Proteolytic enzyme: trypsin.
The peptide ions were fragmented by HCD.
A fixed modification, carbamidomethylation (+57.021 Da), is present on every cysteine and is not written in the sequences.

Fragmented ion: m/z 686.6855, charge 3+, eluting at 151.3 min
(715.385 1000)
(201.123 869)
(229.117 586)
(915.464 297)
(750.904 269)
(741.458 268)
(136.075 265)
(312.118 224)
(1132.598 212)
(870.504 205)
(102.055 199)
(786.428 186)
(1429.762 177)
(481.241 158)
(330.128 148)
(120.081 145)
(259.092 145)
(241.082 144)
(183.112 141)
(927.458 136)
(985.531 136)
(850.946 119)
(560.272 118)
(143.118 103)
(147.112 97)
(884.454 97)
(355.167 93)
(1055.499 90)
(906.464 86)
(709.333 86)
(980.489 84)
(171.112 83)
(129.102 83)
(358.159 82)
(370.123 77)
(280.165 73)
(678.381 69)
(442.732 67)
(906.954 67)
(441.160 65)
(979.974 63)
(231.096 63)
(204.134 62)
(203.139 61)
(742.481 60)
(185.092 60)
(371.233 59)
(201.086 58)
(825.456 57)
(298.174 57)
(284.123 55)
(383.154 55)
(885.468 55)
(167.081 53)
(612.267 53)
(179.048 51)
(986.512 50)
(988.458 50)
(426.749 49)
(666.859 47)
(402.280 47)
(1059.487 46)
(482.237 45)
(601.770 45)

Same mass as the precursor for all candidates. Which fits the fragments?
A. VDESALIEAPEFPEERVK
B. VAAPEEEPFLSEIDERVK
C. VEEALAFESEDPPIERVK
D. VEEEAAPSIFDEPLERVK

Selected: D, VEEEAAPSIFDEPLERVK. b and y ions with a match: 3 for A, 5 for B, 9 for C and 16 for D.

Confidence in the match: 99%
Fragment annotation: 102.055 -> imm E, 120.081 -> imm F, 129.102 -> y1-H2O, 147.112 -> y1, 167.081 -> PS-H2O internal, 185.092 -> PS internal, 201.086 -> EA internal, 201.123 -> a2, 229.117 -> b2, 231.096 -> EE-CO internal, 241.082 -> EE-H2O internal, 259.092 -> EE internal, 280.165 -> PSI-H2O internal, 298.174 -> PSI internal, 312.118 -> EEA-H2O internal, 330.128 -> EEA internal, 358.159 -> b3, 371.233 -> y6 2+, 402.280 -> y3, 426.749 -> y7-H2O 2+, 560.272 -> PSIFD internal, 666.859 -> y11 2+, 715.385 -> y12 2+, 741.458 -> y6, 750.904 -> y13 2+, 786.428 -> y14 2+, 850.946 -> y15 2+, 870.504 -> y7, 906.464 -> y16-H2O 2+, 906.954 -> y16-NH3 2+, 915.464 -> y16 2+, 985.531 -> y8, 1055.499 -> b10-H2O, 1132.598 -> y9, 1429.762 -> y12